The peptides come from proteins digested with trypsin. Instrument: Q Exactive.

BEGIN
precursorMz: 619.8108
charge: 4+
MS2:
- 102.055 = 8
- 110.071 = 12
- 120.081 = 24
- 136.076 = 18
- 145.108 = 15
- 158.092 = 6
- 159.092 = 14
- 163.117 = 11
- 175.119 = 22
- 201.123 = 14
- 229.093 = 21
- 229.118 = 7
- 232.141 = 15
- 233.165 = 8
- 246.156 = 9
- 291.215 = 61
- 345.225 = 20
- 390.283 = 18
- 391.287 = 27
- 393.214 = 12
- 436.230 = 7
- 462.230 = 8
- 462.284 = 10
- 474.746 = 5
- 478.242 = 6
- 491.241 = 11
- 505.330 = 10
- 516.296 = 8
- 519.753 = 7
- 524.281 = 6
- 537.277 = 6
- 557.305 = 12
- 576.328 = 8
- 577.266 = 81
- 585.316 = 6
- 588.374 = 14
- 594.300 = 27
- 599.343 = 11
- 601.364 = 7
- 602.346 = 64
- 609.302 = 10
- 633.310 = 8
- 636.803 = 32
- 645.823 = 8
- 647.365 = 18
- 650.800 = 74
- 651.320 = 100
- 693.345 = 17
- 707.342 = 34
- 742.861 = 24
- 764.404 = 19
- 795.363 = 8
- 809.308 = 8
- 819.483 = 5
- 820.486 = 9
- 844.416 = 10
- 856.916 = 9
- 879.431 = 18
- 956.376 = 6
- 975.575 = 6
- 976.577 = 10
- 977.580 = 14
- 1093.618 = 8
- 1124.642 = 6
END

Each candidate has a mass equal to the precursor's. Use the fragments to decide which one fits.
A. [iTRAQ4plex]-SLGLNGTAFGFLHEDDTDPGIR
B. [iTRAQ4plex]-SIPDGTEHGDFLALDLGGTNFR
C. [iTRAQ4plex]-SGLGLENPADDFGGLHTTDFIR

B

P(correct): 99%
What each peak is: 175.119: y_1; 436.230: y_3; 537.277: y_4; 594.300: y_5; 651.320: y_6; 764.404: y_7; 879.431: y_8; 232.141: b_1; 345.225: b_2; 557.305: b_4; 844.416: b_7; 491.241: b_8^2+; 519.753: b_9^2+; 577.266: b_10^2+; 650.800: b_11^2+; 707.342: b_12^2+; 742.861: b_13^2+; 856.916: b_15^2+; 158.092: y_1-17; 633.310: y_6-18; 201.123: internal LD-28; 229.118: internal LD; 102.055: imm(E); 110.071: imm(H); 120.081: imm(F); 145.108: intact tag